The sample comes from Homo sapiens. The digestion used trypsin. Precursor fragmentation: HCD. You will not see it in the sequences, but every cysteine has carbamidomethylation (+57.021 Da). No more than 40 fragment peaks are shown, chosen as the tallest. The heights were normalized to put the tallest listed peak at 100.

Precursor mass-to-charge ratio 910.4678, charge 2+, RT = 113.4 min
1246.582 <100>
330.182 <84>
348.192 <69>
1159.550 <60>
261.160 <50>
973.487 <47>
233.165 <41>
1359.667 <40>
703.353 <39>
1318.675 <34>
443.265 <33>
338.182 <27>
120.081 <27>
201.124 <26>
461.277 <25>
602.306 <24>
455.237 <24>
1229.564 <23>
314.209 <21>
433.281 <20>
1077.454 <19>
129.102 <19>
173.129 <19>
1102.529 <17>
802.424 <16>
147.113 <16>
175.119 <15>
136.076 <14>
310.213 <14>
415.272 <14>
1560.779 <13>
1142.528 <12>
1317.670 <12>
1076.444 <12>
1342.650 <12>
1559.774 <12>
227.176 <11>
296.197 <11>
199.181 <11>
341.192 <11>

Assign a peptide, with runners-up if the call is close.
{"IFSLLSGEGNVTFNGHK": "firm"}

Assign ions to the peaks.
120.08: Imm-F
129.10: y1-H2O
147.11: y1
173.13: int. SL-CO
199.18: int. LL-CO
201.12: int. SL
227.18: int. LL
233.17: a2
261.16: b2
296.20: int. SLL-H2O
314.21: int. SLL
330.18: b3-H2O
341.19: y3
348.19: b3
433.28: a4
443.27: b4-H2O
455.24: y4
461.28: b4
602.31: y5
703.35: y6
802.42: y7
973.49: y9
1102.53: y10
1142.53: y11-NH3
1159.55: y11
1229.56: y12-NH3
1246.58: y12
1342.65: y13-NH3
1359.67: y13
1559.77: y15
1560.78: y15 13C

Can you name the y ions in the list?
y1, y3, y4, y5, y6, y7, y9, y10, y11, y12, y13 and y15.